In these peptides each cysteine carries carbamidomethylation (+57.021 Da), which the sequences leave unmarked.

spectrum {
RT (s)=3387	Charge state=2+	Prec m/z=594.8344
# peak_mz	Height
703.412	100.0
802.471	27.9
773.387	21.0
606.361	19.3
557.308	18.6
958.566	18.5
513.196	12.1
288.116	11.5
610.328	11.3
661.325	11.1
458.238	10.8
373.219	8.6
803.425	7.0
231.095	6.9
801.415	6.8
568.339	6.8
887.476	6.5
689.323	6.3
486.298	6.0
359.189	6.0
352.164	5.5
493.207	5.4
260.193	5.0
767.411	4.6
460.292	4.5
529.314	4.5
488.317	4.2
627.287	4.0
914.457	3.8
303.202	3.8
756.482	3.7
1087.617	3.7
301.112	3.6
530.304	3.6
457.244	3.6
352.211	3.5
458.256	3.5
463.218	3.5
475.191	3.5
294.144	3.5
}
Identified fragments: {"303.202": "y3", "606.361": "y6", "703.412": "y7", "352.211": "y7^2", "802.471": "y8", "958.566": "y10", "1087.617": "y11", "231.095": "b2", "288.116": "b3", "458.238": "internal PFGVG", "557.308": "internal PFGVGV"}
Proposed peptide: TEGVVPFGVGVK
How sure: 99%
Elemental formula: C55H89N13O16
Calculated mass: 1187.6550 Da
Precursor mass error: -0.7 ppm
Backbone bonds with an ion: 7 of 11
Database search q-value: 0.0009
Observed mass: 1187.654 Da

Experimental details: The proteins underwent trypsin digestion. Recorded on timsTOF Pro.